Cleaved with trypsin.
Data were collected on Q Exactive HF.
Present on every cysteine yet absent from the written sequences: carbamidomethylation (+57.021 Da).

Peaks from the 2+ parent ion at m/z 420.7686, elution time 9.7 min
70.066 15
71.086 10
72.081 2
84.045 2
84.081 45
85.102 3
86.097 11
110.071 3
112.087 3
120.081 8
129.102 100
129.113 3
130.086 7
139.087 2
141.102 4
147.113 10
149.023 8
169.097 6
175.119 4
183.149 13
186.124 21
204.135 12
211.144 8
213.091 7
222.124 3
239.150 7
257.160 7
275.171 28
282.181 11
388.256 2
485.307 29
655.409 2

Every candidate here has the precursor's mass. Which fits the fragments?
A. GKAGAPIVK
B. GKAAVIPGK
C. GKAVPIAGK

Answer C: GKAVPIAGK. b and y ions matched in the spectrum: 4 for A, 5 for B and 8 for C.

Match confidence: firm
Marked peaks:
129.102	y1-H2O
84.081	K-NH3 immonium
485.307	y5
275.171	y3
186.124	b2
70.066	P immonium
183.149	int. PI-CO
204.135	y2
282.181	int. PIA
86.097	L/I immonium
147.113	y1
211.144	int. PI
239.150	b3-H2O
130.086	y1-NH3
257.160	b3
169.097	b2-NH3
655.409	y7
388.256	y4
72.081	V immonium